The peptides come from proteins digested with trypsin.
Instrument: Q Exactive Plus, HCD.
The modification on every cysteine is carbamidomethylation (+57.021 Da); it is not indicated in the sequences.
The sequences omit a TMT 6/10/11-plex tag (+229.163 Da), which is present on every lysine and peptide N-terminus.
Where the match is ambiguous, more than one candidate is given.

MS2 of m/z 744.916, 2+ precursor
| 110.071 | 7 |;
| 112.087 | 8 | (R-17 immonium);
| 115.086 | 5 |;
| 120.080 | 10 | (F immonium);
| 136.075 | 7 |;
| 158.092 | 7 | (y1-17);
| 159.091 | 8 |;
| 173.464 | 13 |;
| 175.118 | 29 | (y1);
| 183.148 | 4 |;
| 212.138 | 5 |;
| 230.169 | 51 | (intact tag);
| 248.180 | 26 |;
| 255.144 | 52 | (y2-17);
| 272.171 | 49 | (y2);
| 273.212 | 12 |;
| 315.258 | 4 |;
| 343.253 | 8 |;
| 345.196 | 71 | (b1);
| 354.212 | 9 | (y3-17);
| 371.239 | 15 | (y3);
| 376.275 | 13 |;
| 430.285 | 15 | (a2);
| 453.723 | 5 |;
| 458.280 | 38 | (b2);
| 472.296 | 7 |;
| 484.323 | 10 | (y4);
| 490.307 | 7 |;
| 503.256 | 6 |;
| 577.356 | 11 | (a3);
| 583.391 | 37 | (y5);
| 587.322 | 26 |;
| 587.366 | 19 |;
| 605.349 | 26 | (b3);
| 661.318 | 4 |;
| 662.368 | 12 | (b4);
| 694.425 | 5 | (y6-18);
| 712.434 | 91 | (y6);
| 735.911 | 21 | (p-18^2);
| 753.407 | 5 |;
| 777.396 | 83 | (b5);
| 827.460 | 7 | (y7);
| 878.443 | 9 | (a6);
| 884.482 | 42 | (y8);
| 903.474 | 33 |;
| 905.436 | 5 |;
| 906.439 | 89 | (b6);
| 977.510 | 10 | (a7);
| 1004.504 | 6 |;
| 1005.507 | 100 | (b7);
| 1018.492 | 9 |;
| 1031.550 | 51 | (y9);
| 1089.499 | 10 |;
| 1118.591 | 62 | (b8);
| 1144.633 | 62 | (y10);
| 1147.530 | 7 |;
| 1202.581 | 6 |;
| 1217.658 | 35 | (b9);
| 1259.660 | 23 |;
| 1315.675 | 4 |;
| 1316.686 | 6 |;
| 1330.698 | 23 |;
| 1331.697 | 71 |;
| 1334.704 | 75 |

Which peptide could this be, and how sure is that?
DLFGDEVIVPR, very high, 99%

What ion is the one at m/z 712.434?
For m/z 712.434, the assignment is y6: the last 6 residues (EVIVPR), charge 1+.

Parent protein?
Actin-related protein 4 (CTHT_0055020, G0SBW4, Chaetomium thermophilum), residues 58 to 68.

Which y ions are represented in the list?
y1, y2, y3, y4, y5, y6, y7, y8, y9 and y10.

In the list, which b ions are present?
b1, b2, b3, b4, b5, b6, b7, b8 and b9.